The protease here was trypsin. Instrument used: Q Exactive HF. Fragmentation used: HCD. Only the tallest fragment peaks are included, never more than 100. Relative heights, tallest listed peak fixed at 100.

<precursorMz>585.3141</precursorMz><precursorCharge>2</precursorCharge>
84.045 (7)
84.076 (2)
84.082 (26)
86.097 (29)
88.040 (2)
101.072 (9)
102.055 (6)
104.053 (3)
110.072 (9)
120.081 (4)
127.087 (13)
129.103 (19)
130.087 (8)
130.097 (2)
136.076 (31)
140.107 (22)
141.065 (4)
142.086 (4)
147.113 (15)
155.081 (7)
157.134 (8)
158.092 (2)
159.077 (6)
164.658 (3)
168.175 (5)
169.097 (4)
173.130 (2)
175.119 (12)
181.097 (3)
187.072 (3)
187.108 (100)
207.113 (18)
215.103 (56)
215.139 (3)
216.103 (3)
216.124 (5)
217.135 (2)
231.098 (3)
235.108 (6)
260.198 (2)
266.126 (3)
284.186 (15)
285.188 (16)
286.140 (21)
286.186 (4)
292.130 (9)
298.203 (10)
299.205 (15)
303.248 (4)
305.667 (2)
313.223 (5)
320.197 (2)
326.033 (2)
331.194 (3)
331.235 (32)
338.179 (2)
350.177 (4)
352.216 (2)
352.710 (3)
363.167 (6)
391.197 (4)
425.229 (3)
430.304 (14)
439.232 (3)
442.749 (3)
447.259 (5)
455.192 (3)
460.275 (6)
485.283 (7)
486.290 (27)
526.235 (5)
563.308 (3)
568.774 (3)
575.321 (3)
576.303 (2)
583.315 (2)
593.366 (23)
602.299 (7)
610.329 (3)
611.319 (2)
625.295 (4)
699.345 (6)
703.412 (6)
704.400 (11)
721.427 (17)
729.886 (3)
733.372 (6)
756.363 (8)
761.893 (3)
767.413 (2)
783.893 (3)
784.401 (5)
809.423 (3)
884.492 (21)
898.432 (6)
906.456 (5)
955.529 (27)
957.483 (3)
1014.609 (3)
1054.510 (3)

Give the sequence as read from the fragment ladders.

The precursor ion (m/z 585.3141, charge 2+) has a neutral mass of 1168.614 Da.

y ions in order from the C-terminus, measured from water plus a proton (19.018):
y1 147.113: +128.095 = K
y ion 331.235: +184.122 = possibly A + L/I
y ion 430.304: +99.069 = V
y ion 593.366: +163.062 = Y
y ion 721.427: +128.061 = Q
y ion 884.492: +163.065 = Y
y ion 955.529: +71.037 = A
What is left from the last y ion to MH+: 214.09 = possibly D + V

b series, N-terminal end first, starting from the mass of a proton (1.007):
b2 215.103: +214.096 = possibly D + V
b3 286.140: +71.037 = A

Reading, N- to C-terminus: <gap 214.096>AYQYV<gap 184.122>K (unresolved stretches are given as masses).

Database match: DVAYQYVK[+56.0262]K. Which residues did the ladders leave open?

Gap 214.096 -> DV (214.095)
Gap 184.122 -> K[+56.0262] (184.121)
Its calculated mass is 1168.613 Da, and the precursor gives 1168.614.

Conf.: 0.90
Identified fragments: 84.045: immonium Q-NH3, 84.082: immonium K-NH3, 88.040: a1, 101.072: immonium Q, 129.103: y1-H2O, 130.087: y1-NH3, 136.076: immonium Y, 147.113: y1, 187.108: a2, 207.113: internal-AY-CO, 215.103: b2, 235.108: internal-AY, 286.140: b3, 292.130: internal-YQ, 313.223: y2-H2O, 331.235: y2, 363.167: internal-AYQ, 391.197: internal-QYV, 430.304: y3, 442.749: y6++, 447.259: internal-YVK[+56.0262], 455.192: internal-YQY, 526.235: internal-AYQY, 575.321: internal-QYVK[+56.0262], 593.366: y4, 704.400: y5-NH3, 721.427: y5, 884.492: y6, 955.529: y7